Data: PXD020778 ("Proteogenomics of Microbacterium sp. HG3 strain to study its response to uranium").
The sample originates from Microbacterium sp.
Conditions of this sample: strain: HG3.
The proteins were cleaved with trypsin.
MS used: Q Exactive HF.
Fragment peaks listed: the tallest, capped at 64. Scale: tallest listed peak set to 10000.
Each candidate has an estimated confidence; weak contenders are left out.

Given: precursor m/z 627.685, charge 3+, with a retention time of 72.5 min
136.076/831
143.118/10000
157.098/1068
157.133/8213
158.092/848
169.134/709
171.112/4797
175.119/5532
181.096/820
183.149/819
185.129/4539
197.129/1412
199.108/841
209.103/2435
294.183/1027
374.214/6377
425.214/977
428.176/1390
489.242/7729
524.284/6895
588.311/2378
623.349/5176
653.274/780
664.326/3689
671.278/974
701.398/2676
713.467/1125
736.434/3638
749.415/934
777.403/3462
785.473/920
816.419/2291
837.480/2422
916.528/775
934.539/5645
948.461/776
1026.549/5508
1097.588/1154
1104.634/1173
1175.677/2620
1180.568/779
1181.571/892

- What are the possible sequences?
  AVPVMHAAGLPTLVVSYR
Estimated confidence: secure
Also possible: none

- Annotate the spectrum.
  [(136.08, "Y immonium"), (143.12, "a2"), (158.09, "y1-NH3"), (169.13, "VP-CO internal"), (171.11, "b2"), (175.12, "y1"), (181.10, "PT-H2O internal"), (197.13, "VP internal"), (199.11, "PT internal"), (209.10, "HA internal"), (425.21, "y3"), (524.28, "y4"), (623.35, "y5"), (736.43, "y6"), (749.42, "a8"), (777.40, "b8"), (816.42, "b9-H2O"), (837.48, "y7"), (916.53, "y8-H2O"), (934.54, "y8"), (1026.55, "b11-H2O"), (1104.63, "y10"), (1175.68, "y11")]
Further peaks fit a co-eluting peptide: LAEEGFHAPLDLVDGAAR, 3+, precursor 627.65. Ions: b2 185.13, y4 374.21, y5 489.24, y6 588.31, y7 701.40, y11 1097.59, b11 1180.57